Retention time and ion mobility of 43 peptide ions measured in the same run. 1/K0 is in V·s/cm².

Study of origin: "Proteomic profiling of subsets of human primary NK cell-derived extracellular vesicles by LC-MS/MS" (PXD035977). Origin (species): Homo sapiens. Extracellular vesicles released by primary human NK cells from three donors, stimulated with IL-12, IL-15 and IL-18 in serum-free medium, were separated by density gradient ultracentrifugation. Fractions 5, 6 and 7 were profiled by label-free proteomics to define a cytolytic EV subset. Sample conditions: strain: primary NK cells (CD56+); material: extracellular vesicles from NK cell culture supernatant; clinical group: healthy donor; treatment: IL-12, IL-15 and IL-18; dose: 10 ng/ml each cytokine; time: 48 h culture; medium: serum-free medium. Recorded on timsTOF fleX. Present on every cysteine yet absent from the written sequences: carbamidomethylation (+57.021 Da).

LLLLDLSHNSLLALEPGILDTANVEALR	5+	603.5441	60.6	0.932
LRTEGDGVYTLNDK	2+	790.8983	14.0	1.039
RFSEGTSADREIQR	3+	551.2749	8.6	0.869
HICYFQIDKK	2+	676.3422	12.8	1.004
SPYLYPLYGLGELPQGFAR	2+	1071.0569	54.0	1.241
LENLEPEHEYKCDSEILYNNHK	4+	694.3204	19.8	0.946
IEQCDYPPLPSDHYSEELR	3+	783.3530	26.4	0.932
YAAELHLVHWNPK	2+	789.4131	21.1	1.131
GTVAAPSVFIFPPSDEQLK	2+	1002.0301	45.7	1.188
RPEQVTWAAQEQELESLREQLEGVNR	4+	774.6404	40.6	0.956
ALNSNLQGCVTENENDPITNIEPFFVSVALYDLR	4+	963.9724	63.9	1.143
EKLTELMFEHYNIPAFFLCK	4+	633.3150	51.3	0.894
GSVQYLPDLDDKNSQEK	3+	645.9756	20.7	0.862
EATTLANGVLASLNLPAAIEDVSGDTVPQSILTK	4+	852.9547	61.9	1.097
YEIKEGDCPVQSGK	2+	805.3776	11.0	1.073
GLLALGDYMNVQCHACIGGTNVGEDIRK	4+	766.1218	35.9	1.023
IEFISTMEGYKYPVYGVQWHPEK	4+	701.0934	38.3	0.973
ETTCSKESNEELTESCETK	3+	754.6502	8.9	0.903
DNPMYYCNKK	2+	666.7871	9.3	0.983
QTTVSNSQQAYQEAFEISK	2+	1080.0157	26.4	1.193
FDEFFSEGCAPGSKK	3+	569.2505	20.9	0.866
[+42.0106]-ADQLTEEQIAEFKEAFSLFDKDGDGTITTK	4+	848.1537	57.5	1.013
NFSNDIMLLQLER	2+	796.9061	43.1	1.062
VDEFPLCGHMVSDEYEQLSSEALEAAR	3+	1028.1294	48.2	1.128
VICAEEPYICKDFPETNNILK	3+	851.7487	34.8	0.983
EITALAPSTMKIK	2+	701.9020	58.5	1.060
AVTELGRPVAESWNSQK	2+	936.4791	19.5	1.140
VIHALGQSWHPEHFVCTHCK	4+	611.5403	17.8	0.855
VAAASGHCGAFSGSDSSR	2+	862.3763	8.3	1.100
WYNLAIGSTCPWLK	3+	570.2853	43.9	0.861
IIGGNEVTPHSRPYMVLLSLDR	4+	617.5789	34.1	0.900
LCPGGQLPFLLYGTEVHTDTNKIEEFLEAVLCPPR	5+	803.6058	64.0	1.025
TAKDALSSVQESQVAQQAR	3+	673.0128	16.2	0.949
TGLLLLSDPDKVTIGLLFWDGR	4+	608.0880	60.0	0.893
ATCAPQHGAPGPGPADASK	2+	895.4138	8.2	1.151
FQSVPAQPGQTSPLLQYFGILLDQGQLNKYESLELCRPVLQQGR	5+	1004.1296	58.7	1.180
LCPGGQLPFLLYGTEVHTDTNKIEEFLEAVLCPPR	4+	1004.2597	64.0	1.181
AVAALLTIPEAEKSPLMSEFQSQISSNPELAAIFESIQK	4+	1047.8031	62.7	1.239
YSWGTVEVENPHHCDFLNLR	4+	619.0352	32.0	0.906
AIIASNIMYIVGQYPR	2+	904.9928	47.9	1.239
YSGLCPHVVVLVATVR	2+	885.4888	32.6	1.136
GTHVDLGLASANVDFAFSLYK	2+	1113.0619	47.5	1.265
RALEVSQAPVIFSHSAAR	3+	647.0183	20.5	0.962